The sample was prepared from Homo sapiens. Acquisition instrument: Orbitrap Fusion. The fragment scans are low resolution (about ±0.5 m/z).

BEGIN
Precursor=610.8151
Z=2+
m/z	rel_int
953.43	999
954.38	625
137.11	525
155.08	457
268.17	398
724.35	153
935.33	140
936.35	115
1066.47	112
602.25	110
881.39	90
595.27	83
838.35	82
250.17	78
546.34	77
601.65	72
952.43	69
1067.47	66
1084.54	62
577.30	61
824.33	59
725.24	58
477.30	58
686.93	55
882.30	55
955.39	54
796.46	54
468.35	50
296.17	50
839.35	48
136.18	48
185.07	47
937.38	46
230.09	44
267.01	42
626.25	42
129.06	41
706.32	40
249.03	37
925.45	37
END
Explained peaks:
m/z 155.08: y1
m/z 626.25: y5
m/z 796.46: y7
m/z 925.45: y8
m/z 546.34: y9^2+
m/z 296.17: b2
m/z 595.27: b5
m/z 724.35: b6
m/z 838.35: b7
m/z 953.43: b8
m/z 1066.47: b9
m/z 137.11: y1-18
m/z 250.17: y2-18
m/z 577.30: b5-18
m/z 706.32: b6-18
m/z 935.33: b8-18
m/z 268.17: y2 or a2
m/z 725.24: b6 isotope
m/z 839.35: b7 isotope
m/z 954.38: b8 isotope
m/z 1067.47: b9 isotope
Proposed peptides: {"ER(+10)EGLENDLK(+8)": 0.99}
Modifications: a heavy SILAC label on R2 and a heavy SILAC label on K10; Elemental formula: C37[13C]12H83N9[15N]6O20; Calculated monoisotopic mass: 1219.6163 Da; Precursor error: -0.6 ppm; Species: Homo sapiens